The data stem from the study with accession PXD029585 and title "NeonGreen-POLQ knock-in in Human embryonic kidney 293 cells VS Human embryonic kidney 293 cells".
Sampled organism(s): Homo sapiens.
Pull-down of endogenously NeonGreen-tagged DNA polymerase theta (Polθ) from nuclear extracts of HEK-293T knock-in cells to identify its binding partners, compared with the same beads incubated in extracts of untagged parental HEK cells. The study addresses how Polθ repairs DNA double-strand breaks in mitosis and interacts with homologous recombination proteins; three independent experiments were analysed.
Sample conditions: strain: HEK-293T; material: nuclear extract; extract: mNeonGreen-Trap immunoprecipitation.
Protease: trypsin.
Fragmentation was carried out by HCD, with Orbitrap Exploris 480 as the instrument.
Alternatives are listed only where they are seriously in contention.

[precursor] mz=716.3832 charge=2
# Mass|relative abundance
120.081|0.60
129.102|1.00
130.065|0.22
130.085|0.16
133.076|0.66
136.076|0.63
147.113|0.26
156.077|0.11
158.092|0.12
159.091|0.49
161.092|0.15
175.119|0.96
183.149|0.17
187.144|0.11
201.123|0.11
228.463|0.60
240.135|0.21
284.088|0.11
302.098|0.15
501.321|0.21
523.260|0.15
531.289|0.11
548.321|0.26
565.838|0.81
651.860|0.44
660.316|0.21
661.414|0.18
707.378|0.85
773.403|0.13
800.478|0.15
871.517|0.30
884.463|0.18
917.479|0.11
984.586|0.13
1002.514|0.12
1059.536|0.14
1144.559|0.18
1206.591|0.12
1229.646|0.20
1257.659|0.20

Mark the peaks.
- y1 +R, 175.12
- y4 +PYL, 548.32
- y5 +L, 661.41
- y8 2+ +LAR, 501.32
- y9 2+ +E, 565.84
- y11 2+ +GD, 651.86
- b3 +EGD, 302.10
- b8, 884.46
- b10 +PY, 1144.56
- b11 +L, 1257.66
- y1-NH3, 158.09
- y4-NH3, 531.29
- y6-NH3, 800.48
- y7-NH3, 871.52
- y8-NH3, 984.59
- b3-H2O, 284.09
- prec-H2O 2+, 707.38
- imm Y, 136.08

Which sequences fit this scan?
EGDELARLPYLR
Confidence: 99%

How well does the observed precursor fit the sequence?
The mass error is 0.0 ppm, as the calculated m/z is 716.3832.

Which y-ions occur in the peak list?
y1, y4, y5, y8, y9 and y11.

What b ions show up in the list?
b3, b8, b10 and b11.

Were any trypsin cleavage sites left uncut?
Missed after R7; count 1.